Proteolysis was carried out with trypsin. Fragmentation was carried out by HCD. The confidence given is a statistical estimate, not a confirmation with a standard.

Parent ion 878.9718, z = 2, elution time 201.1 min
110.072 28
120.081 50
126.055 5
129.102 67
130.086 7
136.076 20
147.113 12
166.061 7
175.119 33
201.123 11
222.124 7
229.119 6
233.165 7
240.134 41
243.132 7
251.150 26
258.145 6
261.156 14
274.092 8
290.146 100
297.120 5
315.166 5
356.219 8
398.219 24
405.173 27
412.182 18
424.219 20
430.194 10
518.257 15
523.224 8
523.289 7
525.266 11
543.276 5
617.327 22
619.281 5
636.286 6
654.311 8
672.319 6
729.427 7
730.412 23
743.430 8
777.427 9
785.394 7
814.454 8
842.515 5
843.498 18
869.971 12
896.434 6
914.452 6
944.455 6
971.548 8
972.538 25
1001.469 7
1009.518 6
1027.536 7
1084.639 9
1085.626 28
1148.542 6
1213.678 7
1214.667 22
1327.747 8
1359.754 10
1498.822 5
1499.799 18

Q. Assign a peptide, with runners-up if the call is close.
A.
#1 EKGDLELEIIVLN(deam)DR | 0.99

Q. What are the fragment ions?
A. y1 175.119, y2 290.146, y3 405.173, y4 518.257, y5 617.327, y6 730.412, y7 843.498, y8 972.538, y9 1085.626, y10 1214.667, y11 1327.747, y13 1499.799, y14(2+) 814.454, b2 258.145, b3 315.166, b4 430.194, b5 543.276, b6 672.319, b8 914.452, b9 1027.536, b2-H2O 240.134, b4-H2O 412.182, b5-H2O 525.266, b6-H2O 654.311, b8-H2O 896.434, b9-H2O 1009.518, precursor-H2O(2+) 869.971, int DL-CO 201.123, int DL 229.119, int LE 243.132, int LEL 356.219

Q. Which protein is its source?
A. Outer dense fiber protein 2 (ODF2, Q5BJF6), residues 454 to 468.

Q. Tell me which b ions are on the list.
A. b2, b3, b4, b5, b6, b8 and b9.